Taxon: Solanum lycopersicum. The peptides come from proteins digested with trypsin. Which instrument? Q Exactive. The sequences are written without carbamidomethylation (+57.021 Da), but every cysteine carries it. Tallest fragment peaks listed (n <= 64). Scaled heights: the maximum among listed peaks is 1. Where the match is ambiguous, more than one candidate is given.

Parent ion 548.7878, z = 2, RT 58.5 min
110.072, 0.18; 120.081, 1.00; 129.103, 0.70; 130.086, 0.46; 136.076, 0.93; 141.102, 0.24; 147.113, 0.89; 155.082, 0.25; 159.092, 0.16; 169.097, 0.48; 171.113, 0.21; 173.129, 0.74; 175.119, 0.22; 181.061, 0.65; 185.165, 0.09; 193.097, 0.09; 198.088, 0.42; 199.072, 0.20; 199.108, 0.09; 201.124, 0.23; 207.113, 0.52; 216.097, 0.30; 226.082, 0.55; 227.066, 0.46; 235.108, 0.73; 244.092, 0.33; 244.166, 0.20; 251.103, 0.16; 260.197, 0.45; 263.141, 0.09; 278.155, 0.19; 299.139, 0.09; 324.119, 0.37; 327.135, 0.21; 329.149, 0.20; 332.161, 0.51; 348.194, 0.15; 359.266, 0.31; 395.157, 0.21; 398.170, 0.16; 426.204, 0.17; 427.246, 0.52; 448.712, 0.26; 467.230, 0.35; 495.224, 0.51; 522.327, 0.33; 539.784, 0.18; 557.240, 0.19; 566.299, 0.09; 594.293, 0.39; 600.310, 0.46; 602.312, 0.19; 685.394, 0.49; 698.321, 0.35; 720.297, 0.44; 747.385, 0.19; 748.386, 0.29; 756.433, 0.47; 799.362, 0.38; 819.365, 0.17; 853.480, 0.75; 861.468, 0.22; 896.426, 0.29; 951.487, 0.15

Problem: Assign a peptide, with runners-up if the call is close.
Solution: QDPAYYVLK
Reliability: very strong

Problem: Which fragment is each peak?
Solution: y(1)-H2O (129.103), y(1)-NH3 (130.086), imm. Y (136.076), internal-PA-CO (141.102), y(1) (147.113), internal-PA (169.097), internal-AY-CO (207.113), a(2) (216.097), b(2)-H2O (226.082), b(2)-NH3 (227.066), internal-AY (235.108), b(2) (244.092), y(2) (260.197), internal-YV (263.141), internal-YY-CO (299.139), b(3)-NH3 (324.119), internal-YY (327.135), internal-PAY (332.161), y(3) (359.266), b(4)-NH3 (395.157), internal-AYY (398.170), internal-YYV (426.204), y(7)(2+) (427.246), internal-PAYY (495.224), y(4) (522.327), precursor-H2O(2+) (539.784), b(5)-H2O (557.240), internal-PAYYV (594.293), y(5) (685.394), b(6)-H2O (720.297), y(6) (756.433), b(7)-H2O (819.365), y(7) (853.480), y(8)-NH3 (951.487)